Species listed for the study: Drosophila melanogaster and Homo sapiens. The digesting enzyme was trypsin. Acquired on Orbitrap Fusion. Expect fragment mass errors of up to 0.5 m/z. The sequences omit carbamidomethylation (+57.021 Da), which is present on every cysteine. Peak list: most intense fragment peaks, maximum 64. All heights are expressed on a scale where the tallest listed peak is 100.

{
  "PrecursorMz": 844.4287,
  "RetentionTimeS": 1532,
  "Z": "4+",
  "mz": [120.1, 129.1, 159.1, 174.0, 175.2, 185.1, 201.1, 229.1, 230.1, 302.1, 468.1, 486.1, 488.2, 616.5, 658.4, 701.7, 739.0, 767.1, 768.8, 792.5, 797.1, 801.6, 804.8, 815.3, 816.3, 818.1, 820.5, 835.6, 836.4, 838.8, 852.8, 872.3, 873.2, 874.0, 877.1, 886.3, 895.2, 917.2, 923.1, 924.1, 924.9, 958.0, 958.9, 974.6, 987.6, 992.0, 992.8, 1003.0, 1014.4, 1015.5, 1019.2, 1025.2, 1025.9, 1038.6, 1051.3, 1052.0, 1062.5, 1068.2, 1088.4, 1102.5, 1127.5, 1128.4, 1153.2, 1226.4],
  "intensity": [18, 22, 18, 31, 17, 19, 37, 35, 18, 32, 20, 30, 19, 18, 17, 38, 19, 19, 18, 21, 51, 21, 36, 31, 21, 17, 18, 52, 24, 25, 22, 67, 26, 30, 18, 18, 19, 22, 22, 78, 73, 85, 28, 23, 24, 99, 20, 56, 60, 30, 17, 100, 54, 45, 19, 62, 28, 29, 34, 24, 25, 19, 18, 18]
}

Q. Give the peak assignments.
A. {"815.3": "y7", "886.3": "y8", "1014.4": "y10", "1127.5": "y11", "1226.4": "y12", "739.0": "y14^2", "818.1": "y16^2", "924.1": "y18^2", "616.5": "y18^3", "974.6": "y19^2", "1003.0": "y20^2", "1052.0": "y21^2", "701.7": "y21^3", "1102.5": "y22^2", "895.2": "y26^3", "958.0": "y28^3", "1025.2": "y30^3", "174.0": "b1", "302.1": "b2", "820.5": "b7", "486.1": "b4-H2O", "120.1": "immonium F", "816.3": "y7 iso1", "1015.5": "y10 iso1", "1128.4": "y11 iso1"}

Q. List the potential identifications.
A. (ac)-MQTTTSQRPVTPGTPDSAHIVIGAAGFVAHER
How sure: 99%
Also possible: none found

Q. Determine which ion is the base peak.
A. At m/z 1025.2: y30^3, corresponding to the last 30 residues (TTTSQRPVTPGTPDSAHIVIGAAGFVAHER), charge 3+.

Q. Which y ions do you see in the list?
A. y7, y8, y10, y11, y12, y14, y16, y18, y19, y20, y21, y22, y26, y28 and y30.

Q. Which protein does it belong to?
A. Rho GTPase activating protein at 16F, isoform E (RhoGAP16F, X2JCF3, Drosophila melanogaster), residues 1 to 32.

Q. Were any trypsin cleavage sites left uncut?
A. No, none.